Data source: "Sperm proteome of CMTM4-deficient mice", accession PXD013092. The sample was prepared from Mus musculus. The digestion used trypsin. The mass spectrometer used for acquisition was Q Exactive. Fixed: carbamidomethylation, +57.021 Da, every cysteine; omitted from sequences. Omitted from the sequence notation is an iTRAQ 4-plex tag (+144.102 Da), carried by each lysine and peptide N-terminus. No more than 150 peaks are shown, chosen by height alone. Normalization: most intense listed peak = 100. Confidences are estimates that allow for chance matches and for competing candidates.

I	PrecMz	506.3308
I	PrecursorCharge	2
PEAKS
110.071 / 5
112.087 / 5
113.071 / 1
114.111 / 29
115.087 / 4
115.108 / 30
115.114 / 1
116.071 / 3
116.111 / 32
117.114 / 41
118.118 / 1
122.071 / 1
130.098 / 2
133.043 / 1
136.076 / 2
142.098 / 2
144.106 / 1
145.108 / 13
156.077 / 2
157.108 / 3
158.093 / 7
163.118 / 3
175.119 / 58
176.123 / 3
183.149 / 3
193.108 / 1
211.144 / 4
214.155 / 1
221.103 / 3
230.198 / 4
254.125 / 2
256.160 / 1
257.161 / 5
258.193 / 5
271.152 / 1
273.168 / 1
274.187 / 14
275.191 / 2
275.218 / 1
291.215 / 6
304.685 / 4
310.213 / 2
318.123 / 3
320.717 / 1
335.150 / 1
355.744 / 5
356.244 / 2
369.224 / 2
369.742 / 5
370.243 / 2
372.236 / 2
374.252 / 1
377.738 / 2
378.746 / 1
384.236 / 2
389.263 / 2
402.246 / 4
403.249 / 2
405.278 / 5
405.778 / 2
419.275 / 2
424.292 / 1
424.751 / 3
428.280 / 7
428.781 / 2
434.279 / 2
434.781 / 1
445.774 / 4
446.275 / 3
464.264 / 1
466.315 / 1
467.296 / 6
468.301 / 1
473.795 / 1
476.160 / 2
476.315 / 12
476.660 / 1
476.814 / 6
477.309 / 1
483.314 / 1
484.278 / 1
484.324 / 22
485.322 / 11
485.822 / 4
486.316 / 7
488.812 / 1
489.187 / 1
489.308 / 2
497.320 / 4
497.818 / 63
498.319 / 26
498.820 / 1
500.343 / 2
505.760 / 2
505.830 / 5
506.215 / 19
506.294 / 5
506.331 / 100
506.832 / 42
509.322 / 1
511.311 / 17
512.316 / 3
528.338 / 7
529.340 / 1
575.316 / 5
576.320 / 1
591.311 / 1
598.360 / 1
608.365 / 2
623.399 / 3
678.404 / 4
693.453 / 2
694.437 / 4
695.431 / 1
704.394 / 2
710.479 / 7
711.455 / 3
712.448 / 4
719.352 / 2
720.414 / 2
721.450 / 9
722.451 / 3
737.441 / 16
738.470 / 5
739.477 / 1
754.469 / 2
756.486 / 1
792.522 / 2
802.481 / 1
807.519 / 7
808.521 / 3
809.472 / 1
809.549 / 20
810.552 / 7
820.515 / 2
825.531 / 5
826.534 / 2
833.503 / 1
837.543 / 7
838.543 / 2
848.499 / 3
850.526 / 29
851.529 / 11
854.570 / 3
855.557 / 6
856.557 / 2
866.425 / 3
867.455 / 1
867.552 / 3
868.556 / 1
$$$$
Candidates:
- LNRPLVR 0.95
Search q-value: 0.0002
Precursor neutral mass: 1010.647 Da
Peak annotations:
112.087: immonium R-NH3
114.111: reporter
115.108: reporter
115.114: reporter
116.111: reporter
117.114: reporter
118.118: reporter M+1
145.108: tag ion
157.108: y1-H2O
158.093: y1-NH3
175.119: y1
176.123: y1 M+1
183.149: PL-CO internal
211.144: PL internal
230.198: a1
257.161: y2-NH3
258.193: b1
271.152: NR internal
274.187: y2
275.191: y2 M+1
304.685: b4-NH3++
310.213: PLV internal
320.717: y5++
369.224: y6-NH3++
369.742: b5++
370.243: b5++ M+1
372.236: b2
377.738: y6++
419.275: b6++
466.315: y4-H2O
467.296: y4-NH3
468.301: y4-NH3 M+1
484.324: y4
497.818: parent-NH3++
498.319: parent-NH3++ M+1
498.820: parent-NH3++ M+2
500.343: a3
506.331: parent++
506.832: parent++ M+1
511.311: b3-NH3
512.316: b3-NH3 M+1
528.338: b3
529.340: b3 M+1
608.365: b4-NH3
623.399: y5-NH3
710.479: a5
721.450: b5-NH3
722.451: b5-NH3 M+1
737.441: y6-NH3
738.470: b5
739.477: b5 M+1
754.469: y6
809.549: a6
810.552: a6 M+1
820.515: b6-NH3
837.543: b6
838.543: b6 M+1